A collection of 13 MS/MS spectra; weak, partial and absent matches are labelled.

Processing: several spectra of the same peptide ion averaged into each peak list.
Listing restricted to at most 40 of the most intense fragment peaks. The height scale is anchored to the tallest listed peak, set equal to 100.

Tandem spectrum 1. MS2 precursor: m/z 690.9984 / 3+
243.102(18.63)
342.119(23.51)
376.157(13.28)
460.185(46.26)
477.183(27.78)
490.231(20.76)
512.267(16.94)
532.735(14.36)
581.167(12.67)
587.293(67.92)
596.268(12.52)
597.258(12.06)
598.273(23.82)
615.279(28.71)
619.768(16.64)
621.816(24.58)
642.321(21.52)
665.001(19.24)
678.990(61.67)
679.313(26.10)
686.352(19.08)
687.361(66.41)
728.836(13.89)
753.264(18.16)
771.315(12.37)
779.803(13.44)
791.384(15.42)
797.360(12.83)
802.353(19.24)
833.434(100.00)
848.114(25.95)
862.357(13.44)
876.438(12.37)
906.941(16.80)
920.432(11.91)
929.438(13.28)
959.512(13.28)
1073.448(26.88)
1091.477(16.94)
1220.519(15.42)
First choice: QNLGW[Oxidation]PYDTFFVPEDVK
Reliability: 0.90
Taxon: Zea mays
Order not shown by the fragments: Q1-N2, L3-W5, P6-T9, E14-K17
Peak labels: 833.434 is y(7), 587.293 is y(5), 615.279 is b(5), 477.183 is int. PYDT, 1073.448 is b(9)-H2O, 598.273 is b(5)-NH3, 342.119 is int. PED, 490.231 is y(4), 686.352 is y(6), 243.102 is b(2), 1091.477 is b(9), 1220.519 is b(10)-H2O, 728.836 is y(12)(2+), 771.315 is int. PYDTFF, 597.258 is b(5)-H2O

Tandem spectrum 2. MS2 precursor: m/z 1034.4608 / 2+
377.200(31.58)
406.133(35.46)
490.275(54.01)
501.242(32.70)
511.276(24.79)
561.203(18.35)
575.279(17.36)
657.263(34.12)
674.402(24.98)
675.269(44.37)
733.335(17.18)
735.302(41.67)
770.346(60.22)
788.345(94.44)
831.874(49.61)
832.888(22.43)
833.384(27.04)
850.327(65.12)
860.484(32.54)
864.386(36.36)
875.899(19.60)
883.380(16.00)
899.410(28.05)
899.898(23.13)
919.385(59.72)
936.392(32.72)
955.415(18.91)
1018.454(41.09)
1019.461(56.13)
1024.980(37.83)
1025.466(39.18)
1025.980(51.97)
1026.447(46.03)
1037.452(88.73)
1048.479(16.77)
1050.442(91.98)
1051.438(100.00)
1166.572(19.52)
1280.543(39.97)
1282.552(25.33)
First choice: SAC[Carbamidomethyl]SPTAIMVSIDC[Carbamidomethyl]GQGGEK
Reliability: 0.90
Order not shown by the fragments: S1-A2, C3-S4, P5-A7, S11-I12, G15-K20
Peak labels: 1051.438 is y(10) iso1, 788.345 is b(8), 1050.442 is y(10), 850.327 is y(8), 770.346 is b(8)-H2O, 919.385 is b(9), 831.874 is y(16)(2+), 675.269 is b(7), 735.302 is y(7), 1018.454 is b(10), 1280.543 is y(12), 406.133 is b(4), 657.263 is b(7)-H2O, 955.415 is y(18)(2+), 575.279 is y(6)

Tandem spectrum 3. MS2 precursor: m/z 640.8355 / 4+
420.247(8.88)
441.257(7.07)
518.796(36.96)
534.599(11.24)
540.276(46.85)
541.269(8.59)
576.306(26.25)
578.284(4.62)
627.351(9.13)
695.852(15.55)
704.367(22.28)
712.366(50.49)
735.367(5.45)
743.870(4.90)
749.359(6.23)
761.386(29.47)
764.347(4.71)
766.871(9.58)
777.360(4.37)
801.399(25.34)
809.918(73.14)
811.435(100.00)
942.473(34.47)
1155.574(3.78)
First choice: SAVVHFAVMPNQQDGVPRPINQR
Reliability: 0.90
Order not shown by the fragments: S1-A2, H5-A7, G15-R18, P19-R23
Peak labels: 811.435 is b(8), 809.918 is y(14)(2+), 712.366 is b(7), 540.276 is y(14)(3+), 518.796 is y(9)(2+), 942.473 is b(9), 761.386 is y(13)(2+), 576.306 is y(10)(2+), 801.399 is y(21)(3+), 704.367 is y(12)(2+), 695.852 is y(12)-NH3(2+), 627.351 is y(5), 735.367 is y(19)(3+)

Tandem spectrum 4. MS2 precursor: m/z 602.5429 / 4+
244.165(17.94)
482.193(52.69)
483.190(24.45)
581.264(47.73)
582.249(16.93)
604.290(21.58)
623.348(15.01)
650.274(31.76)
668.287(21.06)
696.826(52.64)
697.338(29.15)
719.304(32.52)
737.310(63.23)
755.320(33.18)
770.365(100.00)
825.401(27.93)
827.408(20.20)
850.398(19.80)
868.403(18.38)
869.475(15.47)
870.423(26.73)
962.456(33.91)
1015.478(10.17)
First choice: SHEQVSSIFWMIHSDLHEPK
Reliability: 0.99
Order not shown by the fragments: S1-Q4, W10-I12, S14-D15, L16-E18, P19-K20
Peak labels: 770.365 is y(12)(2+), 737.310 is b(7)-H2O, 482.193 is b(4), 696.826 is y(11)(2+), 581.264 is b(5), 962.456 is y(8), 755.320 is b(7), 650.274 is b(6)-H2O, 697.338 is y(11)(2+) iso1, 825.401 is y(7), 870.423 is y(14)(2+), 483.190 is b(4) iso1, 668.287 is b(6), 850.398 is b(8)-H2O, 868.403 is b(8), 244.165 is y(2), 623.348 is y(5), 1015.478 is b(9)

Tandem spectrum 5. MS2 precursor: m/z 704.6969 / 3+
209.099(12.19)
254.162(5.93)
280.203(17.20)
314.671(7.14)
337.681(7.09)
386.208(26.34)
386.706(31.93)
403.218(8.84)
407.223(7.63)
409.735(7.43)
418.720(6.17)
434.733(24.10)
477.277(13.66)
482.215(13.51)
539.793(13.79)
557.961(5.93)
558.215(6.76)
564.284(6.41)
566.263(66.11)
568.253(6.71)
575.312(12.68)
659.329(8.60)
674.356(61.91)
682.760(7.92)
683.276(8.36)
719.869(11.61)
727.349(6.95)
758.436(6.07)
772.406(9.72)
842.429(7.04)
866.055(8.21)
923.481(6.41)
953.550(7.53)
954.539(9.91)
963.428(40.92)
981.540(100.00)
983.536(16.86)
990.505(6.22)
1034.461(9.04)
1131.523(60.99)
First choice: RPLGSYPPLPAPENN[Deamidated]TPYK
Reliability: 0.50
Competing matches: RPLGSYPPLPAPEN[Deamidated]NTPYK, 0.40
Too few site-determining ions to place the modification firmly.
Peak labels (first sequence): 981.540 is b(9), 566.263 is y(10)(2+), 674.356 is b(6), 1131.523 is y(10), 963.428 is y(8), 386.208 is b(7)(2+), 434.733 is b(8)(2+), 539.793 is b(10)(2+), 482.215 is y(8)(2+), 575.312 is b(11)(2+), 719.869 is y(13)(2+), 1034.461 is y(9), 407.223 is y(3), 953.550 is a(9), 337.681 is b(6)(2+), 254.162 is b(2)

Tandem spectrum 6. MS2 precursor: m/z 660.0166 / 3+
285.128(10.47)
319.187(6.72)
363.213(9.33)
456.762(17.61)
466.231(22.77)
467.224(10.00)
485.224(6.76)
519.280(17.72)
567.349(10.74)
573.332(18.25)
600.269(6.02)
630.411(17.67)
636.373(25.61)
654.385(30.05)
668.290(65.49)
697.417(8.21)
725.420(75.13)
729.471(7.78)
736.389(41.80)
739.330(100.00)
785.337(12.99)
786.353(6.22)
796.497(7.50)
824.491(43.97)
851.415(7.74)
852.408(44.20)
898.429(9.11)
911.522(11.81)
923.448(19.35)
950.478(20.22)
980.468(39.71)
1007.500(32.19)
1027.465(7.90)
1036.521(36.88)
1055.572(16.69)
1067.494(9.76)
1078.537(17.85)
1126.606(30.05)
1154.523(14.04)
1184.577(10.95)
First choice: RIPSISAVSSGAIASDYQR
Reliability: 0.99
Order not shown by the fragments: R1-I5, S15-D16, Y17-R19
Peak labels: 739.330 is y(6), 725.420 is b(7), 668.290 is y(5), 852.408 is y(7), 824.491 is b(8), 980.468 is y(9), 654.385 is b(6), 1126.606 is b(12), 636.373 is b(6)-H2O, 466.231 is y(3), 923.448 is y(8), 519.280 is b(11)-H2O(2+), 1055.572 is b(11), 1154.523 is y(11), 911.522 is b(9), 567.349 is b(5), 1067.494 is y(10), 363.213 is b(7)(2+), 697.417 is a(7), 796.497 is a(8), 319.187 is b(6)-NH3(2+)

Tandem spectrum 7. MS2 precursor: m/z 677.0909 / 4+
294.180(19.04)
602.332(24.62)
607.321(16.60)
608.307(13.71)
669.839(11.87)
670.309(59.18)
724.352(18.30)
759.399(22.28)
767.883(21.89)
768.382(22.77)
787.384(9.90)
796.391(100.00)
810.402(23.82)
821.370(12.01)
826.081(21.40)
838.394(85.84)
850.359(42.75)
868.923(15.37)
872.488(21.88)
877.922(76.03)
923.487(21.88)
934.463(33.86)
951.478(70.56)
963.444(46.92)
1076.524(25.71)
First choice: TEGRPEPALYGSEDIRPLSIDDFK
Reliability: 0.90
Order not shown by the fragments: T1-E6, P7-A8, S12-D14, I15-D22, F23-K24
Peak labels: 796.391 is y(14)(2+), 838.394 is b(8), 877.922 is y(15)(2+), 951.478 is b(9), 670.309 is b(6), 602.332 is y(10)(2+), 810.402 is a(8), 768.382 is y(13)(2+) iso1, 767.883 is y(13)(2+), 923.487 is a(9), 294.180 is y(2), 868.923 is y(15)-H2O(2+), 821.370 is b(8)-NH3, 787.384 is y(14)-H2O(2+)

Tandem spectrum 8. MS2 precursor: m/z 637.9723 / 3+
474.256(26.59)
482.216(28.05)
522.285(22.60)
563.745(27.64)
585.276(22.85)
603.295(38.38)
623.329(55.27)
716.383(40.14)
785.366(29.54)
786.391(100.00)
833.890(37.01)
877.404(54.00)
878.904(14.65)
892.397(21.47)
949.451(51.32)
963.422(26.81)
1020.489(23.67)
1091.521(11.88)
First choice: SASPHHGFAAYYTFVEK
Reliability: 0.99
Order not shown by the fragments: S1-A2, H5-F8, F14-K17
Peak labels: 786.391 is y(6), 623.329 is y(5), 877.404 is y(15)(2+), 949.451 is y(7), 833.890 is y(14)(2+), 785.366 is y(13)(2+), 482.216 is b(10)(2+), 563.745 is b(11)(2+), 963.422 is b(10), 1020.489 is y(8), 585.276 is y(15)(3+), 522.285 is y(4), 892.397 is b(9), 1091.521 is y(9)

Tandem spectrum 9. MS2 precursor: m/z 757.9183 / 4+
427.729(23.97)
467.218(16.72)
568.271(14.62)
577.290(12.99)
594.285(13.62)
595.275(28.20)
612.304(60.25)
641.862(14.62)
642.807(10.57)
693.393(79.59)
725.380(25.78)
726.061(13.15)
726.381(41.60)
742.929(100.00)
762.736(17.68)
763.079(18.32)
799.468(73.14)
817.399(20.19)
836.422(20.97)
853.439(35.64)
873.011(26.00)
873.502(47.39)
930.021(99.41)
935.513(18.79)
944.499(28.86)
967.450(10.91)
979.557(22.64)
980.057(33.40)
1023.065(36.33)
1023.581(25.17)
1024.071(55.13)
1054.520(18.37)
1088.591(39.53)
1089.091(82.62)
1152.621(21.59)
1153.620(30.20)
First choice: QIQQNIQMSVNFLVSLLKKNWQNVR
Reliability: 0.90
Order not shown by the fragments: Q1-N5, S15-K18, K19-R25
Peak labels: 742.929 is y(12)(2+), 930.021 is y(15)(2+), 1089.091 is y(18)(2+) iso1, 693.393 is y(11)(2+), 799.468 is y(13)(2+), 612.304 is b(5), 1024.071 is y(17)(2+) iso2, 873.502 is y(14)(2+) iso1, 1088.591 is y(18)(2+), 1023.065 is y(17)(2+), 853.439 is b(7), 980.057 is y(16)(2+) iso1, 944.499 is y(7), 595.275 is b(5)-NH3, 873.011 is y(14)(2+), 725.380 is b(6), 1023.581 is y(17)(2+) iso1, 979.557 is y(16)(2+), 1152.621 is y(19)(2+), 836.422 is b(7)-NH3, 594.285 is b(5)-H2O, 726.061 is y(18)(3+), 967.450 is b(8)-NH3

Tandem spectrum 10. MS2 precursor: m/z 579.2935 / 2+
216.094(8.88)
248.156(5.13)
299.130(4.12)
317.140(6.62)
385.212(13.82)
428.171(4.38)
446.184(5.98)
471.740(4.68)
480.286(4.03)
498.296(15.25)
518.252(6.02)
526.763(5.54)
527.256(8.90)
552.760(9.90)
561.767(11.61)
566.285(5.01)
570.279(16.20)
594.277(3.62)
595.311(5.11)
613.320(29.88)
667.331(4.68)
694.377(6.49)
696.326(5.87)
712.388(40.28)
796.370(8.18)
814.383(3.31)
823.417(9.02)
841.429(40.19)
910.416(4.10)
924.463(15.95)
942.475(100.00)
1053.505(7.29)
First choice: SQTEVDLHTK
Reliability: 0.99
Order not shown by the fragments: S1-Q2, T9-K10
Peak labels: 942.475 is y(8), 712.388 is y(6), 841.429 is y(7), 613.320 is y(5), 570.279 is parent-H2O(2+), 924.463 is y(8)-H2O, 498.296 is y(4), 385.212 is y(3), 823.417 is y(7)-H2O, 216.094 is b(2), 1053.505 is y(9)-NH3, 317.140 is b(3), 694.377 is y(6)-H2O, 446.184 is b(4), 526.763 is y(9)-H2O(2+), 248.156 is y(2), 595.311 is y(5)-H2O, 471.740 is y(8)(2+), 428.171 is b(4)-H2O, 299.130 is b(3)-H2O, 910.416 is b(8), 480.286 is y(4)-H2O

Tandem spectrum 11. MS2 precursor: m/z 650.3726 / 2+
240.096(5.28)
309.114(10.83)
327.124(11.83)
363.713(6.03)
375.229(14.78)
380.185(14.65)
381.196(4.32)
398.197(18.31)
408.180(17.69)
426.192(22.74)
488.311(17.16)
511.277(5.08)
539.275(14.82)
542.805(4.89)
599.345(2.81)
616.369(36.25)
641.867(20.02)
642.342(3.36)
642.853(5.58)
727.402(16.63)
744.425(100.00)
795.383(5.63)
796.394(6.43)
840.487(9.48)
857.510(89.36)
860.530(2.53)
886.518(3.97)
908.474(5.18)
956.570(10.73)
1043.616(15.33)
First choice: QQSVIQQLLSR
Reliability: 0.99
Order not shown by the fragments: Q1-S3, L9-R11
Peak labels: 744.425 is y(6), 857.510 is y(7), 616.369 is y(5), 426.192 is b(4)-NH3, 488.311 is y(4), 727.402 is y(6)-NH3, 539.275 is b(5)-NH3, 375.229 is y(3), 327.124 is b(3)-NH3, 956.570 is y(8), 840.487 is y(7)-NH3, 363.713 is y(6)-H2O(2+), 795.383 is b(7)-NH3, 240.096 is b(2)-NH3, 908.474 is b(8)-NH3, 599.345 is y(5)-NH3

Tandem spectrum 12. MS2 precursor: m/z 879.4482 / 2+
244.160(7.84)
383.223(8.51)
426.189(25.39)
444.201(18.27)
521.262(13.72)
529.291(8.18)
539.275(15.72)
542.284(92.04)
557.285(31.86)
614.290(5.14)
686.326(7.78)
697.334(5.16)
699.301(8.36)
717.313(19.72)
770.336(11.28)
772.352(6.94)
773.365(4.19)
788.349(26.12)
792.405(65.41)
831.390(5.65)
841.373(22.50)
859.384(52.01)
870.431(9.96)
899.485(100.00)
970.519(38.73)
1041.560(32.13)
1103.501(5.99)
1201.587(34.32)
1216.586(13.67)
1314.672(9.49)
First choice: SSPTALC[Carbamidomethyl]AAPFIPSNPK
Reliability: 0.99
Order not shown by the fragments: P3-A5, P10-F11, P13-N15, P16-K17
Peak labels: 899.485 is y(8), 542.284 is y(5), 792.405 is y(15)(2+), 859.384 is b(9), 970.519 is y(9), 1201.587 is y(11), 1041.560 is y(10), 557.285 is b(6), 788.349 is b(8), 426.189 is b(5)-H2O, 841.373 is b(9)-H2O, 717.313 is b(7), 444.201 is b(5), 539.275 is b(6)-H2O, 1216.586 is b(12), 770.336 is b(8)-H2O, 870.431 is parent-H2O(2+), 1314.672 is y(12), 383.223 is int. PTAL, 699.301 is b(7)-H2O, 529.291 is a(6), 244.160 is y(2), 1103.501 is b(11), 831.390 is a(9), 614.290 is int. PTALC[Carbamidomethyl]A

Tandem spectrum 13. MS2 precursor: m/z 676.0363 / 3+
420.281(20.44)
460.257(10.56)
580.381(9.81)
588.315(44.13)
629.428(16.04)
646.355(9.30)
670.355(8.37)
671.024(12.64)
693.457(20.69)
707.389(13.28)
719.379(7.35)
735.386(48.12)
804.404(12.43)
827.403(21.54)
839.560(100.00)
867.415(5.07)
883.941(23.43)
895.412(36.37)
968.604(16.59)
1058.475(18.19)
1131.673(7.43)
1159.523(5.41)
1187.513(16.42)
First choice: RGFVQFC[Carbamidomethyl]YEPIKQIIK
Reliability: 0.99
Order not shown by the fragments: R1-V4, P10-I11, K12-Q13, I15-K16
Peak labels: 839.560 is y(7), 735.386 is b(6), 588.315 is b(5), 895.412 is b(7), 883.941 is b(14)(2+), 827.403 is b(13)(2+), 693.457 is int. PIKQII, 420.281 is y(7)(2+), 1058.475 is b(8), 968.604 is y(8), 1187.513 is b(9), 629.428 is y(5), 707.389 is a(6), 460.257 is b(4), 580.381 is int. PIKQI, 646.355 is y(10)(2+), 670.355 is parent-NH3(3+), 1131.673 is y(9), 1159.523 is a(9), 867.415 is a(7)

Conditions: Species of origin: Zea mays. The data were collected using CID fragmentation.